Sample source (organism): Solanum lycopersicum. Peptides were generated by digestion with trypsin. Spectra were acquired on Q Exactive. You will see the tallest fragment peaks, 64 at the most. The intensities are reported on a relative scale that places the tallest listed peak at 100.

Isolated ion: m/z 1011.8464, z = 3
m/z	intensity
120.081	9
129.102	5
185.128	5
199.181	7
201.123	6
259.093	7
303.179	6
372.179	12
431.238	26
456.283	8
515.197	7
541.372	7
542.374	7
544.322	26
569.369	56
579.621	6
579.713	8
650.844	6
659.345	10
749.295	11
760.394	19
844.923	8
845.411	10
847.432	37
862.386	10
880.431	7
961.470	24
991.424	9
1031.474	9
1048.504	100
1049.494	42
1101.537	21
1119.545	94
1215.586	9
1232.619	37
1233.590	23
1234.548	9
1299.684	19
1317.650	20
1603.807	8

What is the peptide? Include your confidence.
#1 KVDILPEC[Carbamidomethyl]QSFIEELLASNSTDLQQR (0.99)

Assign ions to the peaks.
303.18 y2
431.24 y3
544.32 y4
659.35 y5
760.39 y6
847.43 y7
961.47 y8
1048.50 y9
1119.55 y10
1232.62 y11
1603.81 y14
456.28 b4
569.37 b5
1317.65 b11
844.92 b14 2+
1031.47 y9-NH3
1101.54 y10-H2O
1215.59 y11-NH3
541.37 a5
185.13 internal LA
259.09 internal EE
372.18 internal IEE
515.20 internal PEC[Carbamidomethyl]Q
749.30 internal PEC[Carbamidomethyl]QSF
120.08 imm(F)

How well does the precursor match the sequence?
The error is +1.6 ppm relative to the theoretical m/z of 1011.8448.

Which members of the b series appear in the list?
b4, b5, b11 and b14.

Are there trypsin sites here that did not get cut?
The missed-cleavage count is 1, with no cut after K1.